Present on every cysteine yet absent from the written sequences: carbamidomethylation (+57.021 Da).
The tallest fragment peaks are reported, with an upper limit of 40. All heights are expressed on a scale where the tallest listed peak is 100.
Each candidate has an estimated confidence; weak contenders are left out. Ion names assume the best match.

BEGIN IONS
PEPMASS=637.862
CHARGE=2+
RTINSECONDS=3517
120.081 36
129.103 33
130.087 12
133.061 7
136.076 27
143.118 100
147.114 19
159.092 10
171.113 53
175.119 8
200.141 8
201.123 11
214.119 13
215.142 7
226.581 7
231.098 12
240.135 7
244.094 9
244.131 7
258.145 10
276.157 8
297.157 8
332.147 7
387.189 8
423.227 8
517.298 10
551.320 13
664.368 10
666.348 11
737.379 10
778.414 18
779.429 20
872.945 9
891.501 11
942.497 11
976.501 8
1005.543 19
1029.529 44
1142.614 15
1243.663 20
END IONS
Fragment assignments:
mz,ion
143.118,a2
171.113,b2
120.081,imm. F
129.103,y1-18
147.114,y1
1005.543,y8
778.414,y6
214.119,internal VN
130.087,y1-17
891.501,y7
258.145,y2-18
517.298,y4
664.368,y5
387.189,y3-17
276.157,y2
What it could be: {"GLVNLNFLQEK": 0.99}
Mods: none | Elemental formula: C58H95N15O17 | Monoisotopic mass: 1273.7030 Da | Backbone bonds with an ion: 8 of 10 | Order not fixed by the main ion series: G1-L2, L8-Q9

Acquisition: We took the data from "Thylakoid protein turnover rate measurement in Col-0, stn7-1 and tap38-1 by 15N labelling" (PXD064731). The origin of the sample is Arabidopsis thaliana. Sample details: strain: Col-0; genotype: wild type; treatment: 15N metabolic labelling. The protein sample was treated with trypsin for digestion. Fragmentation: HCD; instrument: Orbitrap Exploris 240.